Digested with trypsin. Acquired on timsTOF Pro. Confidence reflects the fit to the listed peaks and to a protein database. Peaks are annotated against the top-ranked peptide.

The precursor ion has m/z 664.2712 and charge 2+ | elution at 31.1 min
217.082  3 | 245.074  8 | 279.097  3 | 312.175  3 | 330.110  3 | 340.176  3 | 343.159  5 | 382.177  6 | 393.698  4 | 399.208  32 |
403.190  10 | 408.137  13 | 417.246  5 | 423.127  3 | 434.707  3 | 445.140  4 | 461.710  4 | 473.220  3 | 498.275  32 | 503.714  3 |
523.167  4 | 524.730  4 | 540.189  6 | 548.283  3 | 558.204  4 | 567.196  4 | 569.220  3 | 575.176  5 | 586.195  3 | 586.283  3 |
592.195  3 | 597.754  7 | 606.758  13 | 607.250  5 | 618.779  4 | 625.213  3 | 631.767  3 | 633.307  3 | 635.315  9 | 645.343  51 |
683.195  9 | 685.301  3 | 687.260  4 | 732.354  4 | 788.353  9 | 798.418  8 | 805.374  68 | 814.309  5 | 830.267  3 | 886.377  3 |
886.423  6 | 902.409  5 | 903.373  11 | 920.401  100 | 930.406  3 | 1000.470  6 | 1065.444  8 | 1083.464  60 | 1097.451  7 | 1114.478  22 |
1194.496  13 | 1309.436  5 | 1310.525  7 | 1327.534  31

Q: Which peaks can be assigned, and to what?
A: a2 217.08, b2 245.07, int YD 279.10, y2 312.18, y3-NH3 382.18, y3 399.21, y6++ 403.19, b3 408.14, y4 498.28, b4 523.17, int YDC[Carbamidomethyl]F 586.20, y9-H2O++ 597.75, y9++ 606.76, y5 645.34, b5 683.20, y6-NH3 788.35, y6 805.37, b6 830.27, y7-NH3 903.37, y7 920.40, y8-H2O 1065.44, y8 1083.46, y9-H2O 1194.50, prec 1327.53

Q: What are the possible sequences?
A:
#1 DEYDC[Carbamidomethyl]FVSHR | very high

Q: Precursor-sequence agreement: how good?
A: From the calculated m/z, 664.2722, an error of -1.5 ppm follows.

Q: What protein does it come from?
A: Uncharacterized protein LOC113054732 (LOC113054732, A0A6P6KVF3, Carassius auratus), residues 289 to 298 (other genes whose proteins hold it: 4).

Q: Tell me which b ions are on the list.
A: b2, b3, b4, b5 and b6.